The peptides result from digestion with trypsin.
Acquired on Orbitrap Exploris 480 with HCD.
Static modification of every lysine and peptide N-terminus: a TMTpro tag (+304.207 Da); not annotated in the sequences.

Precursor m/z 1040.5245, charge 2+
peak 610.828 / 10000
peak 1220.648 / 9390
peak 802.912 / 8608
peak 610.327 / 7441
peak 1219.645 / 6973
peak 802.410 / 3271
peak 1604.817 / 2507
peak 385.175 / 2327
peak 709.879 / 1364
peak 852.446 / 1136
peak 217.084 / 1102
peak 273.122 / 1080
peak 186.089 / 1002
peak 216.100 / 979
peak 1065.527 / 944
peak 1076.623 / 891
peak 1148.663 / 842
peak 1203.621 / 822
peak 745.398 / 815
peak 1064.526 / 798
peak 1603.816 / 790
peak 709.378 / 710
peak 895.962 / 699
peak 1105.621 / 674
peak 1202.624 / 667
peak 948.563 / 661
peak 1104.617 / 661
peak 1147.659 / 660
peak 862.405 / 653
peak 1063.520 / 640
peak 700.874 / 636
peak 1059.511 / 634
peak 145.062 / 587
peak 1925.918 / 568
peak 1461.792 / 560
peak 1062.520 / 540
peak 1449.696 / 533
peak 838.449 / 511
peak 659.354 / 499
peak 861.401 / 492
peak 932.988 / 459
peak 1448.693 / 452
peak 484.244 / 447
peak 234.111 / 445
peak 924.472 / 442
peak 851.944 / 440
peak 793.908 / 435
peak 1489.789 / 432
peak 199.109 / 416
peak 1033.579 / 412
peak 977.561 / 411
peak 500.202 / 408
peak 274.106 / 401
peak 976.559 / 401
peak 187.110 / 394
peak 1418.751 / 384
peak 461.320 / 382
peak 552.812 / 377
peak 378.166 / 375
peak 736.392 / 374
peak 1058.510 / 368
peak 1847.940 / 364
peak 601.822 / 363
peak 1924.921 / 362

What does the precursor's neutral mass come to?
By the relation M = (m/z − 1.00728) × 2, M is 2079.034 Da.

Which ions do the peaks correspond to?
y2+ +QS at 234.111 | y4+ +SG at 378.166 | y9+ at 861.401 | b1+ +R at 461.320 | b7+ at 976.559 | b8+ +G at 1033.579 | b9+ +A at 1104.617 | b9++ at 552.812 | b10+ +D at 1219.645 | b10++ at 610.327 | b12++ +PT at 709.378 | b14+ +AD at 1603.816 | b14++ at 802.410 | b15++ +V at 851.944 | y2-H2O+ at 216.100 | y2-NH3+ at 217.084 | y3-H2O+ at 273.122 | y3-NH3+ at 274.106 | b10-NH3+ at 1202.624 | a7+ at 948.563 | a9+ at 1076.623 | internal ADPT at 385.175 | internal PTADV at 484.244 | b10++ isotope at 610.828 | b7+ isotope at 977.561 | b9+ isotope at 1105.621 | b10-NH3+ isotope at 1203.621 | b10+ isotope at 1220.648

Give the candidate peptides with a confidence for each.
  RAQTGSAGADPTADVSGQS | 99%

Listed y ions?
y2, y4 and y9.